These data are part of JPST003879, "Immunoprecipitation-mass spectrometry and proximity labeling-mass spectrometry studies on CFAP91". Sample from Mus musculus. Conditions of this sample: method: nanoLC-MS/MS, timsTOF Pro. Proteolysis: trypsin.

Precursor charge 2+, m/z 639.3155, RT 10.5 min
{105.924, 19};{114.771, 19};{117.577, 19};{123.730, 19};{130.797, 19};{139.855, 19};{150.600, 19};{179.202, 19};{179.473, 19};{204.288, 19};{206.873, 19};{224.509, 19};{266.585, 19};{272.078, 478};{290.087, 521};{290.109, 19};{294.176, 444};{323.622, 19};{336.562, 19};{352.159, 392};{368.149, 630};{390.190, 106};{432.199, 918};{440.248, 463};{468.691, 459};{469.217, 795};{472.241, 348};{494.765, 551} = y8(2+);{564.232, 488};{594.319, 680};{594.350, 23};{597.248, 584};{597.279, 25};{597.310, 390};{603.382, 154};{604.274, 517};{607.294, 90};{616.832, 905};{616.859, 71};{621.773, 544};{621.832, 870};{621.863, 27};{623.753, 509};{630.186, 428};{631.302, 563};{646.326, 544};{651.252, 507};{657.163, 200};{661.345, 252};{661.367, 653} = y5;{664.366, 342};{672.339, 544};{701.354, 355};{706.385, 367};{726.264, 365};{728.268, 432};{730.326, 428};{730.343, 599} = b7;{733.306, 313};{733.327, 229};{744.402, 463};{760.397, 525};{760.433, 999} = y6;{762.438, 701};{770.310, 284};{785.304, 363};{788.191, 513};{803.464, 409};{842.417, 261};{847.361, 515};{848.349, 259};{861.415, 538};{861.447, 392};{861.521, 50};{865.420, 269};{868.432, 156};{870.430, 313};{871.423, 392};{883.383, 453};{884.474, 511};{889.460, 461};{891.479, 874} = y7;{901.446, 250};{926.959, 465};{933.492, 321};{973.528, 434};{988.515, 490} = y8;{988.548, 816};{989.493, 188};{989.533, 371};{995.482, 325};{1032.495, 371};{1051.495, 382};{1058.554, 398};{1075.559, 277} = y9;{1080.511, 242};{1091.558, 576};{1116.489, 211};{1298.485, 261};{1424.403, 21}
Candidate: DSSPMVIC(cam)QLK, probability 0.90
PTMs: carbamidomethylation on C8; Theoretical neutral mass: 1276.6155 Da; Mass error: +0.7 ppm; Cleavages seen: 6 of 10; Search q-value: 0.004; Protein match: Tesmin (Tesmin, Q9WTJ6); Measured neutral mass: 1276.616 Da; Residues the ladder does not order: D1-S2, C8-K11